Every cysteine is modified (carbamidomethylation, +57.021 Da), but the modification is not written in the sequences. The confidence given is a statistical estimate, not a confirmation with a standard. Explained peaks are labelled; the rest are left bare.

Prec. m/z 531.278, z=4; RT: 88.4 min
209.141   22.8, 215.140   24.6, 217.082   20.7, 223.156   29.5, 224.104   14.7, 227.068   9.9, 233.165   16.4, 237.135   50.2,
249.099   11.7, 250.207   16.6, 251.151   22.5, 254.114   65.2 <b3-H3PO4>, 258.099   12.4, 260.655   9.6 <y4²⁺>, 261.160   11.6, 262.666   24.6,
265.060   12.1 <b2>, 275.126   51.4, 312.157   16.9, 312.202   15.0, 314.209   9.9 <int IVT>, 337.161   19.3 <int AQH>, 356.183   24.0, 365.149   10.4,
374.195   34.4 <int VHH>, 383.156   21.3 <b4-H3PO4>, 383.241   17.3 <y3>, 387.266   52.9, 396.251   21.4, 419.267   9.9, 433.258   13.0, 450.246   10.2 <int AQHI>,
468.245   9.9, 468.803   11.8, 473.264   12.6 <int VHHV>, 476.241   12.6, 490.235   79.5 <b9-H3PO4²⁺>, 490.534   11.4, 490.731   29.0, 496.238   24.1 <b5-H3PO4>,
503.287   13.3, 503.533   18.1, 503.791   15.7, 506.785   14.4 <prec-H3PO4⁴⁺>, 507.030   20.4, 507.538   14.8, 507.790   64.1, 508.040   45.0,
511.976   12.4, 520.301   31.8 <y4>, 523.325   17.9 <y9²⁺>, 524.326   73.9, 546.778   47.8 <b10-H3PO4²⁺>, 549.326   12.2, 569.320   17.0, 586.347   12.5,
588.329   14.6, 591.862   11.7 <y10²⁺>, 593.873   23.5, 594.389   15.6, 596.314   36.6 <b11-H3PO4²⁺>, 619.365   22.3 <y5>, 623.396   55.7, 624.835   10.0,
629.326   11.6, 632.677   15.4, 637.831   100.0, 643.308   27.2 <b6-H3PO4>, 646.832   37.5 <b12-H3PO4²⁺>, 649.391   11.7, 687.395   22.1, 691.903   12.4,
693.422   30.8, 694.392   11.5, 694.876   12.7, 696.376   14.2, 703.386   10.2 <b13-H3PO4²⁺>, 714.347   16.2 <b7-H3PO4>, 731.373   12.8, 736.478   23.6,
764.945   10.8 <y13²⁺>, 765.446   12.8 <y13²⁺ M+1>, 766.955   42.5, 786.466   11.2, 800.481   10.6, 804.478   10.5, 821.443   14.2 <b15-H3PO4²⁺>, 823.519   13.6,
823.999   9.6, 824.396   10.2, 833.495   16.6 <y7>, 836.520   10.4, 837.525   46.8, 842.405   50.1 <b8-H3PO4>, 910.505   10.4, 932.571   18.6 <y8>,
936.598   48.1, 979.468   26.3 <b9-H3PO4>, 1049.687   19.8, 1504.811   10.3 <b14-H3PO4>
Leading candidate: S(+79.97)PSELFAQHIVTIVHHVK
P(correct): 0.98
Other possibilities: none close
Elemental formula: C94H149N26O28P
Protein: Thyroid hormone receptor-associated protein 3 (THRAP3, Q9Y2W1)
Protein positions: 622-639
Precursor neutral mass: 2121.083 Da
Order not fixed by the main ion series: S1-P2, S3-L5, F6-Q8, T12-I13, H16-K18

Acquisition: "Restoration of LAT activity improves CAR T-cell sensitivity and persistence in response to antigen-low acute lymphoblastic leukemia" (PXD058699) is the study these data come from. Taxon: Homo sapiens. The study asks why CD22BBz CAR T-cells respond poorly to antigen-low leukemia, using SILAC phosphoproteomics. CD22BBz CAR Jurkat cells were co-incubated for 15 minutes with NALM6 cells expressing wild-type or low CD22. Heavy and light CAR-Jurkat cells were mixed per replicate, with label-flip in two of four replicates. Protein digestion was performed with trypsin. Run on Q Exactive HF-X, fragmented with HCD.